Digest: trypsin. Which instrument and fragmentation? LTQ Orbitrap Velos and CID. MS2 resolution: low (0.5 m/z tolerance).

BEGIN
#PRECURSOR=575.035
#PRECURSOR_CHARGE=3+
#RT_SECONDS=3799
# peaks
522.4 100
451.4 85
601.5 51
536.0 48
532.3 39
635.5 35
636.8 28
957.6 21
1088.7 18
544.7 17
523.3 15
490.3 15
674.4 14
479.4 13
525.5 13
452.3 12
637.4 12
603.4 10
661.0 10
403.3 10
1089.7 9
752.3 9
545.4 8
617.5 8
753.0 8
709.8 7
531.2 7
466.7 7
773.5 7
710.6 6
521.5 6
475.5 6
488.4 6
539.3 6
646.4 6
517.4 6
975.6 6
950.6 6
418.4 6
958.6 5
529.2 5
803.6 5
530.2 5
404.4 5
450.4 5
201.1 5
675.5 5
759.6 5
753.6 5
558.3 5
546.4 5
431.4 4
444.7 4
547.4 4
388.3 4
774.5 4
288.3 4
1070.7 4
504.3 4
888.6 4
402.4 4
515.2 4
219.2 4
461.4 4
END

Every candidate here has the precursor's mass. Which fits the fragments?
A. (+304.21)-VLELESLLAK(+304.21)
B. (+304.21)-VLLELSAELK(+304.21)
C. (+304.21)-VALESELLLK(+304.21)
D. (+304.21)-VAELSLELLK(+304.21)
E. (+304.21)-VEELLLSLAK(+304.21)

Candidate A: (+304.21)-VLELESLLAK(+304.21). Ion types: b and y; matched: 12 for A, 5 for B, 4 for C, 5 for D and 8 for E.

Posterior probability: 0.99
Peak annotations: y_5 2+ 418.4 | y_1 451.4 | y_1 M+1 452.3 | b_6-H2O 2+ 479.4 | b_6 2+ 488.4 | b_2 517.4 | y_2 522.4 | y_2 M+1 523.3 | b_7-H2O 2+ 536.0 | b_7 2+ 544.7 | b_8 2+ 601.5 | y_3-H2O 617.5 | y_3 635.5 | b_9 2+ 636.8 | b_3 646.4 | b_4 759.6 | b_5 888.6 | b_6-H2O 957.6 | b_6-H2O M+1 958.6 | b_6 975.6 | b_7 1088.7 | b_7 M+1 1089.7